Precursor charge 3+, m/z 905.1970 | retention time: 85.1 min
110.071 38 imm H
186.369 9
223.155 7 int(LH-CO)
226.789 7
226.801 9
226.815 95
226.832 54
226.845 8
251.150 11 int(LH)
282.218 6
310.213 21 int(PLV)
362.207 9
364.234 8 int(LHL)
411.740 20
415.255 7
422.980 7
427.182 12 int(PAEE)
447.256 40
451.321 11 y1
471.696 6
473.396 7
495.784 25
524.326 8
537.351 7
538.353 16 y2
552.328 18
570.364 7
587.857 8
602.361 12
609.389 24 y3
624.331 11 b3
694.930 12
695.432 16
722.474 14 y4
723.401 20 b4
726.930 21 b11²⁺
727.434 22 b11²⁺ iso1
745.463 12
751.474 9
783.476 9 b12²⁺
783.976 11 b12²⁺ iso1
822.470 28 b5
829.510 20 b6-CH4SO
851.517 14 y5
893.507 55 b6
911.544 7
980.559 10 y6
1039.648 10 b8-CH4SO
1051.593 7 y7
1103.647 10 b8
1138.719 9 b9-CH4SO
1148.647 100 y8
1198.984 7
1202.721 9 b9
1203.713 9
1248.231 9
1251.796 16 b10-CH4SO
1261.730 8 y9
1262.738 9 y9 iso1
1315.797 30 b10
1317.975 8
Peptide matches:
- [TMTpro]-TM[Oxidation]AVVAPLVLHLPAEEIASK[TMTpro] (confidence 99%)
PTMs: a TMTpro tag on the N-terminus, oxidation on M2 and a TMTpro tag on K20; Chemical formula: C111[13C]14H211N25[15N]4O34S; Theoretical neutral mass: 2712.5745 Da; Explained intensity: 56%; Backbone bonds with an ion: 16 of 19; Observed mass: 2712.569 Da

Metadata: Proteins were cut into peptides with trypsin. Analysis was carried out on Orbitrap Fusion Lumos.